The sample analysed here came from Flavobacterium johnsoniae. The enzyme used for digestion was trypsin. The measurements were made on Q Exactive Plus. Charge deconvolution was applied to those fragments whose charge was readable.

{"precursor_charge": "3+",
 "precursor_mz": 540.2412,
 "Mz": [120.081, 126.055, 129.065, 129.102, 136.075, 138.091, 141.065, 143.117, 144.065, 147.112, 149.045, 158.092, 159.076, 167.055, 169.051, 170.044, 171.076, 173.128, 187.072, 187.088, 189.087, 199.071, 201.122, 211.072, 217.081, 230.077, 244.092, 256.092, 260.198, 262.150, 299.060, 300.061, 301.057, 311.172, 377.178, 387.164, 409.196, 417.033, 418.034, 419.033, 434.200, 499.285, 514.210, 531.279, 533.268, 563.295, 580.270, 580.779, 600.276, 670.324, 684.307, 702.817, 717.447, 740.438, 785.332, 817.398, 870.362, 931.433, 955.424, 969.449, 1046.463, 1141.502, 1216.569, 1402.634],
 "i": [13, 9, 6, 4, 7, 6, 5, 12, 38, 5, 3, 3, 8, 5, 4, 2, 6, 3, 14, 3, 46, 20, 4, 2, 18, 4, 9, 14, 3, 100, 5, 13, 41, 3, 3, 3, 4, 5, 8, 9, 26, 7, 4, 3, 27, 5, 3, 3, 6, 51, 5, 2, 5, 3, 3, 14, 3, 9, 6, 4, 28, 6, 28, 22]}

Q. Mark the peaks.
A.
262.150	y2
670.324	y6
189.087	a2
1046.463	y9
1216.569	y11
533.268	y5
434.200	y4
1402.634	y13
199.071	b2-H2O
217.081	b2
817.398	y7
187.072	int. GE
256.092	b3-H2O
120.081	Imm-F
244.092	int. GEG
931.433	y8
159.076	int. TG
600.276	y11-NH3^2
141.065	int. TG-H2O
230.077	int. DN
409.196	y7^2
580.270	y10^2
377.178	y3
158.092	y1-NH3

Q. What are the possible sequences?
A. DTGEGLDNFHVGDSR
Assignment confidence: high

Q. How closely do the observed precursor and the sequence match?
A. Theory gives m/z 540.2413; the error is then -0.1 ppm.